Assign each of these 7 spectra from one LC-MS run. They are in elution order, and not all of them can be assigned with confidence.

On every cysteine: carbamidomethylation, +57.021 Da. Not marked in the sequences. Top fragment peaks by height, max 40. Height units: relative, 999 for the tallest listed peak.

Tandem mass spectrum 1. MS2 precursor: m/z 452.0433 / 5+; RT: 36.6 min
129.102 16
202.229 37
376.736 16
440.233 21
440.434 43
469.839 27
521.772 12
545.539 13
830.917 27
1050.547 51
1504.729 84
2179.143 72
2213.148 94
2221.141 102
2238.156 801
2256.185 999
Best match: RGLQYRGRGSEEDRAPRPR
P(correct): 0.60
Ion assignments:
| m/z | ion |
|---|---|
| 2256.185 | parent |
| 1504.729 | b13 |
| 1050.547 | y18^2+ |
| 830.917 | b14^2+ |
| 376.736 | y6^2+ |

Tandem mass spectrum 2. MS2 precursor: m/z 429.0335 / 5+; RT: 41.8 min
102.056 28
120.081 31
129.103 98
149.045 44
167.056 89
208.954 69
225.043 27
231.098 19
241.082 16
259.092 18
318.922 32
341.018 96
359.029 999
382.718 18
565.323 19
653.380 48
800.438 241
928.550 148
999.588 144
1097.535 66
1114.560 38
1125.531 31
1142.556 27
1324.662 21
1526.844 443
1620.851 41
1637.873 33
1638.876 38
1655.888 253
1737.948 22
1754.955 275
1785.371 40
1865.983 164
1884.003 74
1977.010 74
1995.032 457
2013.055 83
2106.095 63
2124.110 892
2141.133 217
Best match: KEEVEFRSHAKFAGPRPR
P(correct): 0.99
Modifications: none | Error: +1.0 ppm | Taxon: Mus musculus
Ion assignments:
| m/z | ion |
|---|---|
| 1995.032 | y17-18 |
| 1526.844 | y13 |
| 1754.955 | y15 |
| 1655.888 | y14 |
| 2141.133 | parent |
| 1865.983 | y16-18 |
| 928.550 | y8 |
| 999.588 | y9 |
| 2013.055 | y17 |
| 1884.003 | y16 |
| 653.380 | y6 |
| 1638.876 | y14-17 |
| 1114.560 | a9 |
| 1637.873 | y14-18 |
| 120.081 | Imm-F |
| 1125.531 | b9-17 |
| 102.056 | Imm-E |
| 1142.556 | b9 |
| 1737.948 | y15-17 |
| 1324.662 | b11-17 |
| 565.323 | y5-17 |
| 231.098 | int(EE-28) |
| 259.092 | int(EE) |
| 241.082 | int(EE-18) |

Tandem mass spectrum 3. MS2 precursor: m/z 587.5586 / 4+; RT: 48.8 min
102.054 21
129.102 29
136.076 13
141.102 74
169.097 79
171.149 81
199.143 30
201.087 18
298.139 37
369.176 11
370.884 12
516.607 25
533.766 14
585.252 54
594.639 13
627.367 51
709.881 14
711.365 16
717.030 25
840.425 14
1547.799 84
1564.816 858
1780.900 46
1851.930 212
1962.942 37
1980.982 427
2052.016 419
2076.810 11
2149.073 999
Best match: VVPAEATDPVEQRAQEAPRRQ
P(correct): 0.90
Modifications: none | Error: +0.5 ppm | Taxon: Mus musculus
Ion assignments:
| m/z | ion |
|---|---|
| 2149.073 | y19 |
| 1564.816 | y13 |
| 1980.982 | y17 |
| 2052.016 | y18 |
| 1851.930 | y16 |
| 1547.799 | y13-17 |
| 171.149 | a2 |
| 169.097 | int(PA) |
| 141.102 | int(PA-28) |
| 585.252 | int(PAEATD) |
| 627.367 | y5 |
| 1780.900 | y15 |
| 298.139 | int(PAE) |
| 199.143 | b2 |
| 717.030 | y19^3+ |
| 102.054 | Imm-E |
| 201.087 | int(AE) |
| 840.425 | y14^2+ |
| 369.176 | int(PAEA) |

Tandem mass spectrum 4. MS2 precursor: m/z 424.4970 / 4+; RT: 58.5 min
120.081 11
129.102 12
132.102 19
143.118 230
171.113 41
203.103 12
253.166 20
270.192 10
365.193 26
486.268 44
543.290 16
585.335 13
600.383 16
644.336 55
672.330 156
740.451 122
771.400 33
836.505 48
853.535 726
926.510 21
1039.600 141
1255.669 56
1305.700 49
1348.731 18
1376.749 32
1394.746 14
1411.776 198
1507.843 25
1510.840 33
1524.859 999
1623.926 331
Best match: AVLRTDGEPRARLGAL
P(correct): 0.99
Modifications: none | Error: +0.1 ppm | Taxon: Mus musculus
Ion assignments:
| m/z | ion |
|---|---|
| 1524.859 | y14 |
| 853.535 | y8 |
| 1623.926 | y15 |
| 143.118 | a2 |
| 1411.776 | y13 |
| 1039.600 | y10 |
| 1255.669 | y12 |
| 1305.700 | b12-17 |
| 836.505 | y8-17 |
| 486.268 | int(LRTD) |
| 171.113 | b2 |
| 1507.843 | y14-17 |
| 132.102 | y1 |
| 600.383 | y6 |
| 1394.746 | y13-17 |
| 270.192 | int(LR) |

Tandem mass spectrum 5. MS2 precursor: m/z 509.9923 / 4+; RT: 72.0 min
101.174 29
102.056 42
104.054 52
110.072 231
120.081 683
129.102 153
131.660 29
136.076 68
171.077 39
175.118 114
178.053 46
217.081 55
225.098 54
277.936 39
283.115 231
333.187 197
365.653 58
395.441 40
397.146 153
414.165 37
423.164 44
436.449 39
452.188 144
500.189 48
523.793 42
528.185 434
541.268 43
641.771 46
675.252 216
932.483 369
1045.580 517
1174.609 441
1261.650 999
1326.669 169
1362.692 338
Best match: HSDGMFTSELSRLQDSAR
P(correct): 0.99
Modifications: none | Error: +1.0 ppm | Taxon: Mus musculus
Ion assignments:
| m/z | ion |
|---|---|
| 1261.650 | y11 |
| 120.081 | Imm-F |
| 1045.580 | y9 |
| 1174.609 | y10 |
| 528.185 | b5 |
| 932.483 | y8 |
| 1362.692 | y12 |
| 110.072 | Imm-H |
| 675.252 | b6 |
| 333.187 | y3 |
| 397.146 | b4 |
| 175.118 | y1 |
| 217.081 | int(SE) |
| 225.098 | b2 |
| 104.054 | Imm-M |
| 500.189 | a5 |
| 423.164 | b8-18^2+ |
| 102.056 | Imm-E |

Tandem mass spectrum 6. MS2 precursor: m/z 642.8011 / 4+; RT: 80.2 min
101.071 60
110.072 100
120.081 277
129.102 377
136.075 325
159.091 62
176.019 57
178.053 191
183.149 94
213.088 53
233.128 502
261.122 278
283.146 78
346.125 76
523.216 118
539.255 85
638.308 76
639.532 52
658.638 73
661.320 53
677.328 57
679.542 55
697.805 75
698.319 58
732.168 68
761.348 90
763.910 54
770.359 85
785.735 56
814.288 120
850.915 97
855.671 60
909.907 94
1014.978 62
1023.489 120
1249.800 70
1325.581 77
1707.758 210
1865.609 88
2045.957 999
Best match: PYFDPLQWKNSDFEKRGNPDD
P(correct): 0.90
Modifications: none | Error: +1.4 ppm | Taxon: Mus musculus
Ion assignments:
| m/z | ion |
|---|---|
| 2045.957 | y17 |
| 233.128 | a2 |
| 136.075 | Imm-Y |
| 261.122 | b2 |
| 120.081 | Imm-F |
| 1707.758 | y14 |
| 1023.489 | y17^2+ |
| 523.216 | b4 |
| 909.907 | y15-17^2+ |
| 761.348 | y13^2+ |
| 539.255 | y9^2+ |
| 346.125 | y3 |
| 638.308 | parent-18^4+ |
| 159.091 | Imm-W |
| 1014.978 | y17-17^2+ |
| 101.071 | Imm-Q |
| 213.088 | int(DP) |

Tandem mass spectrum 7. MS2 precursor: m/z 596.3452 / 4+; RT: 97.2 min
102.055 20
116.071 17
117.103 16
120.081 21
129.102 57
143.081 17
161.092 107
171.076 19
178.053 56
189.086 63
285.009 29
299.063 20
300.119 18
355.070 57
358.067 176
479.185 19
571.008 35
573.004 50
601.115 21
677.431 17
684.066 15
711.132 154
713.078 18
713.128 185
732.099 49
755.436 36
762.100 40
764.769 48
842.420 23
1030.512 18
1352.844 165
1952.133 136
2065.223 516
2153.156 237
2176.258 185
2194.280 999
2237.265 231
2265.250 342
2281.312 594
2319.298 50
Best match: TSELSRLQDSARLQRLLQGLV-(amid)
P(correct): 0.90
Modifications: amidation on the C-terminus | Error: +0.6 ppm | Taxon: Mus musculus
Ion assignments:
| m/z | ion |
|---|---|
| 2194.280 | y19 |
| 2281.312 | y20 |
| 2065.223 | y18 |
| 2153.156 | b19 |
| 2176.258 | y19-18 |
| 1352.844 | y12 |
| 1952.133 | y17 |
| 161.092 | a2 |
| 189.086 | b2 |
| 732.099 | y19^3+ |
| 102.055 | Imm-E |
| 171.076 | b2-18 |
| 1030.512 | b9 |
| 300.119 | b3-18 |
| 117.103 | y1 |

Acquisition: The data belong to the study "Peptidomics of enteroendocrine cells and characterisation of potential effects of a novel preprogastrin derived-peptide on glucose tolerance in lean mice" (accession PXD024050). The sample under study is from Mus musculus. Peptidomics of mouse enteroendocrine cells (FACS-purified NeuroD1/YFP-positive cells), gastrointestinal tissue and primary intestinal culture supernatants to identify novel gut-derived peptides. Designs include regional comparison along the gut, basal versus forskolin/IBMX/glucose-stimulated secretion, and lean versus high fat diet-fed mice. Selected candidate peptides were then tested in vivo for effects on glucose tolerance. The peptides went into the measurement without being digested by a protease. Note that the instrument was Q Exactive.